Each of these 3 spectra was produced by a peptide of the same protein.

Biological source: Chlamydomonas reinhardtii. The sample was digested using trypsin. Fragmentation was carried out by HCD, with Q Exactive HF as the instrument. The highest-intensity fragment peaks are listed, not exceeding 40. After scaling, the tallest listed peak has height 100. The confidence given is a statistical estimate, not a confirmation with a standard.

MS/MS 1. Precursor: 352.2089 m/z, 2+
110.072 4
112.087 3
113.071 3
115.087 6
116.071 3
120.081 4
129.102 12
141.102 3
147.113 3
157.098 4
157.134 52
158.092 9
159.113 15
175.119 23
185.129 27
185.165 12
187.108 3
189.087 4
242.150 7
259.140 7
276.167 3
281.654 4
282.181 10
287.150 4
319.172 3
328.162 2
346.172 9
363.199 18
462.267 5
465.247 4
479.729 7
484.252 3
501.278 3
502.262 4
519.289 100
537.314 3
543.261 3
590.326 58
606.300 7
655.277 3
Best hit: LAGVSTR (secure)
Explained peaks: 519.289 is y5, 590.326 is y6, 157.134 is a2, 185.129 is b2, 175.119 is y1, 363.199 is y3, 159.113 is VS-CO internal, 129.102 is GV-CO internal, 346.172 is y3-NH3, 158.092 is y1-NH3, 259.140 is y2-NH3, 242.150 is b3, 462.267 is y4, 189.087 is ST internal, 287.150 is y6-NH3(2+), 502.262 is y5-NH3, 157.098 is GV internal, 112.087 is imm(R-NH3), 187.108 is VS internal, 276.167 is y2, 501.278 is y5-H2O

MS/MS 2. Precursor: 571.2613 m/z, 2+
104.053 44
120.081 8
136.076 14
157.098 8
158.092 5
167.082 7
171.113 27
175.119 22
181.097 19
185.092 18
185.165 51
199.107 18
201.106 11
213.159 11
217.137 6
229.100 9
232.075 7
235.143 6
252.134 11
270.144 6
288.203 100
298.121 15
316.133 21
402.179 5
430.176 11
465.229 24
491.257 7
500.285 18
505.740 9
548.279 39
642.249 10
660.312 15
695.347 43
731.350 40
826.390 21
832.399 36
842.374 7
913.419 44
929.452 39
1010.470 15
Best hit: MPSMFGGTGTR (secure)
Explained peaks: 913.419 is y9, 104.053 is imm(M), 695.347 is y7, 548.279 is y6, 175.119 is y1, 316.133 is b3, 826.390 is y8, 1010.470 is y10, 298.121 is b3-H2O, 201.106 is a2, 505.740 is y10(2+), 229.100 is b2, 120.081 is imm(F), 491.257 is y5, 158.092 is y1-NH3
Looks chimeric with: VLPTAC[Carbamidomethyl]PDIR, charge 2, m/z 571.31; its peaks: 213.159 is b2, 288.203 is y2, 500.285 is y4, 660.312 is y5, 731.350 is y6, 832.399 is y7, 929.452 is y8

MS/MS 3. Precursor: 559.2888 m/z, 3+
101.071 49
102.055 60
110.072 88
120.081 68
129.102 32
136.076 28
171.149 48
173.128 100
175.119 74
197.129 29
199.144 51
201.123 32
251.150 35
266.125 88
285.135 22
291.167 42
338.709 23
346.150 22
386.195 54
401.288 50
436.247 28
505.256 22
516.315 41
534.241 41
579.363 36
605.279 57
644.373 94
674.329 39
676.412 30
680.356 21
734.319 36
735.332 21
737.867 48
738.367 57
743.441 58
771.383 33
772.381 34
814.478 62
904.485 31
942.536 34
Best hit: HQPGNAEQAVQDLIR (secure)
Explained peaks: 644.373 is y5, 266.125 is b2, 110.072 is imm(H), 175.119 is y1, 814.478 is y7, 102.055 is imm(E), 743.441 is y6, 605.279 is b6, 401.288 is y3, 101.071 is imm(Q), 534.241 is b5, 516.315 is y4, 734.319 is b7, 942.536 is y8, 346.150 is b3-NH3

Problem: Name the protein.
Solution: Uncharacterized protein (CHLRE_14g630200v5, A0A2K3CYM6).

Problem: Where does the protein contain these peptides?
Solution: HQPGNAEQAVQDLIR (26-40), LAGVSTR (199-205), MPSMFGGTGTR (467-477).

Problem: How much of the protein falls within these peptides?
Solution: 33 of 649 residues (5%).